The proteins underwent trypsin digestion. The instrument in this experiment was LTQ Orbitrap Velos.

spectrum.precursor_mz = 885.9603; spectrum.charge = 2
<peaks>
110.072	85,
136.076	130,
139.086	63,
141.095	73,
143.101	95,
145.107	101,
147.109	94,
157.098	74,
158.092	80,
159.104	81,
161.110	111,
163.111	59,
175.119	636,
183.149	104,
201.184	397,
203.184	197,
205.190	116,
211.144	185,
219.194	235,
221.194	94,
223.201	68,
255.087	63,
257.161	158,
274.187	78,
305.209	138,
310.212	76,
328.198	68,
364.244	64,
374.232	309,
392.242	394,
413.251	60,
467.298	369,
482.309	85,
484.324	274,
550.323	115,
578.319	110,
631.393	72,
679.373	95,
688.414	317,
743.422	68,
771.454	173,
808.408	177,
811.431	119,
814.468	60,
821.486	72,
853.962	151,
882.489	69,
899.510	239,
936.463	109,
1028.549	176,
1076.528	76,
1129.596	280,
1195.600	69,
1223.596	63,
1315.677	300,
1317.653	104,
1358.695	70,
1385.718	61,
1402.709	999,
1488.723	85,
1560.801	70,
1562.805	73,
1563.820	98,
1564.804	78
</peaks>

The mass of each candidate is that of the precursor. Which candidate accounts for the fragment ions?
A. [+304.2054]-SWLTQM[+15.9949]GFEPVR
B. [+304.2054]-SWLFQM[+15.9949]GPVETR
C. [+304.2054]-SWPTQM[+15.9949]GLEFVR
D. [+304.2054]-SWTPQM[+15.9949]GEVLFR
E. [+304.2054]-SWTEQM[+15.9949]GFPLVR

Chosen: E ([+304.2054]-SWTEQM[+15.9949]GFPLVR). For the b and y ions, the match counts are 4 for A, 3 for B, 4 for C, 4 for D and 10 for E.

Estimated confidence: 99%
What each peak is: 175.12 is y1+; 274.19 is y2+; 484.32 is y4+; 631.39 is y5+; 688.41 is y6+; 392.24 is b1+; 578.32 is b2+; 679.37 is b3+; 808.41 is b4+; 936.46 is b5+; 158.09 is y1-NH3+; 257.16 is y2-NH3+; 467.30 is y4-NH3+; 771.45 is y7-CH4SO+; 899.51 is y8-CH4SO+; 1028.55 is y9-CH4SO+; 1129.60 is y10-CH4SO+; 1315.68 is y11-CH4SO+; 1076.53 is b7-CH4SO+; 1223.60 is b8-CH4SO+; 364.24 is a1+; 550.32 is a2+; 853.96 is p-CH4SO++; 310.21 is internal-PLV